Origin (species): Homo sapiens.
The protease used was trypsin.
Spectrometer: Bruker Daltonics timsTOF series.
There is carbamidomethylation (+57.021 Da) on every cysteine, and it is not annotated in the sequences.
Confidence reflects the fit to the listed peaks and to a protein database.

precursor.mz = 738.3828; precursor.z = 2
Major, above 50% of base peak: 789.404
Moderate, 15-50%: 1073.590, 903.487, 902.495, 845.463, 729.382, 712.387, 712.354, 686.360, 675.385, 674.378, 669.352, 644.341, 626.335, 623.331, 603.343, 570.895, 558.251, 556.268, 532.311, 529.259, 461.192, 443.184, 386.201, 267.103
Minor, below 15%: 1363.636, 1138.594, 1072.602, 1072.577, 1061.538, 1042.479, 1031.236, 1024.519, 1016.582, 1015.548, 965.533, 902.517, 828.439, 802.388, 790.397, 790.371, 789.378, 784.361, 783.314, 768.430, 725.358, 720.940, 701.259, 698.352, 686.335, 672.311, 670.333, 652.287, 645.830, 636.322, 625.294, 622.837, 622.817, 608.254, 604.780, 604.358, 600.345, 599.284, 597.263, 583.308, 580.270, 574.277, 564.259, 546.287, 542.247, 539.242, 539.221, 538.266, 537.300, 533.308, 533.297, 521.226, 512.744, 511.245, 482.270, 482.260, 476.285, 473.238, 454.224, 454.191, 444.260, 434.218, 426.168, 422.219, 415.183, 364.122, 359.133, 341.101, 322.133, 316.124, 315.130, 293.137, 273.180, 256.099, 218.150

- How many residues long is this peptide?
  15 residues in total.

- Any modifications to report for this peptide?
  None to report.

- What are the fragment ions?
  532.311 = y5 | 603.343 = y6 +A | 674.378 = y7 +A | 789.404 = y8 +D | 902.495 = y9 +L | 1072.602 = y11 +GL | 644.341 = y13(2+) +SQ | 461.192 = b5 | 574.277 = b6 +L | 802.388 = b8 +LD | 386.201 = y8-18(2+) | 686.360 = y14-17(2+) | 443.184 = b5-18 | 556.268 = b6-18 | 669.352 = b7-18 | 670.333 = b7-17 | 546.287 = a6 | 729.382 = prec-18(2+) | 315.130 = internal DAAG

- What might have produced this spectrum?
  {"STSQGLLDAAGNLTK": "99%"}

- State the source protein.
  Acrosomal protein KIAA1210 (KIAA1210, Q9ULL0), residues 1520 to 1534.

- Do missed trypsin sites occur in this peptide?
  No site was missed.